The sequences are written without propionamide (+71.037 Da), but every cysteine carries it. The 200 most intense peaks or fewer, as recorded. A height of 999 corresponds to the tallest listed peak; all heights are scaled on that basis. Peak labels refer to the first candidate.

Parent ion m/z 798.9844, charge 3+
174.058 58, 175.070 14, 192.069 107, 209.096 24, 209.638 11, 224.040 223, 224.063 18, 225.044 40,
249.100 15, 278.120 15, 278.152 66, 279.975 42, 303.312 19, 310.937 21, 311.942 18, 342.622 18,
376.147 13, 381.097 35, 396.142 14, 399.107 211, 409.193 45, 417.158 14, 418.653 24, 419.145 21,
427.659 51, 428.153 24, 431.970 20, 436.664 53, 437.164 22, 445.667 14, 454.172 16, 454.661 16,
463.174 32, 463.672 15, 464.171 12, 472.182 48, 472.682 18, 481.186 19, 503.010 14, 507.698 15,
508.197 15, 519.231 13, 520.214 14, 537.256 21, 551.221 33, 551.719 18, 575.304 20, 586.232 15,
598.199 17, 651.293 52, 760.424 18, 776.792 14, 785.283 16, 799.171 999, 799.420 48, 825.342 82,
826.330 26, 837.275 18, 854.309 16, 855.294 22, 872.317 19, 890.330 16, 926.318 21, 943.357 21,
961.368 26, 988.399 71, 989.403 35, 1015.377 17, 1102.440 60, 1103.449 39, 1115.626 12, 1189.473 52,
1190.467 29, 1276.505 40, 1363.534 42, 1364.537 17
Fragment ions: y2 (278.152) | y3 (409.193) | y4 (537.256) | y5 (651.293) | y6 (825.342) | y7 (988.399) | y8 (1102.440) | y9 (1189.473) | y10 (1276.505) | y11 (1363.534) | b8 (890.330) | b8^2 (445.667) | b9 (961.368) | b9^2 (481.186) | y9-H2O^2 (586.232) | b2-NH3 (249.100) | b5-NH3 (598.199) | b6-H2O^2 (342.622) | b7-H2O (785.283) | b8-CH4SO (826.330) | b8-H2O (872.317) | b8-H2O^2 (436.664) | b9-H2O (943.357) | b9-H2O^2 (472.182) | b10-NH3 (1015.377) | b10-H2O^2 (507.698) | b11-H2O^2 (551.221) | b15-H2O^2 (776.792) | int. SS (175.070) | int. SSSN (376.147) | b8-H2O^2+i (437.164) | b9-H2O^2+i (472.682) | b10-H2O^2+i (508.197) | b11-H2O^2+i (551.719) | y7+i (989.403) | y8+i (1103.449) | y9+i (1190.467) | y11+i (1364.537)
First choice: QHM(ox)DSSTSAASSSNYCNQMMK [high]
Protein match: Ribonuclease pancreatic (RNASE1, P61823)

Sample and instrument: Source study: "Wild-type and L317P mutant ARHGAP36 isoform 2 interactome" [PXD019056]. Sample source (organism): Mus musculus. The sample: strain: NIH-3T3; material: fibroblast cells; treatment: retroviral transduction of ARHGAP36-LAP; time: 24 hours after transduction; medium: DMEM with 10% calf serum; extract: LAP tandem affinity purification (anti-GFP and S-protein beads), on-bead digest. The protease here was trypsin.